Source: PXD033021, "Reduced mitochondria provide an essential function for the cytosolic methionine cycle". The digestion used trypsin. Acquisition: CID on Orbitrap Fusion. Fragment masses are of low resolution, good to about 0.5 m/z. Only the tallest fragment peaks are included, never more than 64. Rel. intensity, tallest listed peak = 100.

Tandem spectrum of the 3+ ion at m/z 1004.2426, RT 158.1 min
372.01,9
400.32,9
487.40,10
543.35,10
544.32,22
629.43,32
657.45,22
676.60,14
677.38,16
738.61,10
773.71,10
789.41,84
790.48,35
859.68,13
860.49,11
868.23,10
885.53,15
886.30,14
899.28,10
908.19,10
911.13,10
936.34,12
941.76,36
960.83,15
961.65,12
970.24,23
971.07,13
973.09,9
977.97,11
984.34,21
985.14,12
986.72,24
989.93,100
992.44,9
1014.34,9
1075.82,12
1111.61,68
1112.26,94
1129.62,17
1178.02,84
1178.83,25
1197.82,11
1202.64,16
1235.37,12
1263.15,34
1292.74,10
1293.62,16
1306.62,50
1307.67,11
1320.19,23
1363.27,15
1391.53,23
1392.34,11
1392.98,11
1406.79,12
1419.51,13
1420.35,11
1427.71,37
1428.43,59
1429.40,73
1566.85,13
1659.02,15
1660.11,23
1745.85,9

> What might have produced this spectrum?
[+229.1629]-GISGLPMVIVRPAVVYGPADVFGLTPR (firm)

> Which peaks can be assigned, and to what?
b2 at 400.32; b3 at 487.40; y5 at 543.35; b4 at 544.32; a5 at 629.43; b5 at 657.45; y7 at 789.41; y7+i at 790.48; b7 at 885.53; y17²⁺ at 908.19; b16²⁺ at 941.76; b17²⁺ at 970.24; y19²⁺ at 1014.34; b20²⁺ at 1111.61; y11 at 1129.62; y22²⁺ at 1178.02; b23²⁺ or y24²⁺ at 1263.15; y12 at 1292.74; y25²⁺ at 1306.62; b24²⁺ at 1320.19; y13 at 1391.53; y13+i at 1392.34; y16 at 1659.02

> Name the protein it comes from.
NAD-dependent epimerase/dehydratase family protein (PAPYR_2414, A0ABQ8USP5), residues 5696 to 5722.

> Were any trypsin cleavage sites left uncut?
There are none.

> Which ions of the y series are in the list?
y5, y7, y11, y12, y13, y16, y17, y19, y22 and y25.

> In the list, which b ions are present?
b2, b3, b4, b5, b7, b16, b17, b20 and b24.